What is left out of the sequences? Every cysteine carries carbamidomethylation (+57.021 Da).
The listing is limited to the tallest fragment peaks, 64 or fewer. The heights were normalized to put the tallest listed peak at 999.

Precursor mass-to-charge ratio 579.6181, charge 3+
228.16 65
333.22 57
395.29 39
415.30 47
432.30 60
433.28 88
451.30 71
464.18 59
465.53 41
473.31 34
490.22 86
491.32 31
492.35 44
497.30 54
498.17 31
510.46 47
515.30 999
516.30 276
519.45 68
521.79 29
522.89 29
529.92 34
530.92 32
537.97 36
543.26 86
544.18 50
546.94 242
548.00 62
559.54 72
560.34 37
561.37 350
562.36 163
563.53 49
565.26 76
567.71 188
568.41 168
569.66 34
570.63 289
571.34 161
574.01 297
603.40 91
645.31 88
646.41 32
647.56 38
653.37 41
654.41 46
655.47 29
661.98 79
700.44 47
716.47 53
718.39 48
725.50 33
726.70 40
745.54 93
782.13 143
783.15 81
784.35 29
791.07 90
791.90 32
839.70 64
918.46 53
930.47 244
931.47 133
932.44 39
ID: REETEAFRDLGSGNR [fairly confident]
Formula: C70H113N25O27
Monoisotopic mass: 1735.8238 Da
Precursor error: +5.0 ppm
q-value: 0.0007
Neutral mass: 1735.832 Da
Explained peaks:
433.28,y4
490.22,y5
603.40,y6
718.39,y7
546.94,y10(2+)
661.98,y12(2+)
791.07,y14(2+)
645.31,b5
432.30,b7(2+)
510.46,b8(2+)
567.71,b9(2+)
473.31,y5-NH3
700.44,y7-H2O
782.13,b14(2+) or y14-H2O(2+)
574.01,parent-H2O(3+)
491.32,y5 isotope
646.41,b5 isotope

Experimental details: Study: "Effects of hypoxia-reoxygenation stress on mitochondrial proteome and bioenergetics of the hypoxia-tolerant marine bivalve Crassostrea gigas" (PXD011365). organism=Magallana gigas. Sample details: material: gill mitochondria; extract: phosphoprotein-enriched mitochondrial proteins. The protease used was trypsin. The fragment scans are low resolution (about ±0.5 m/z).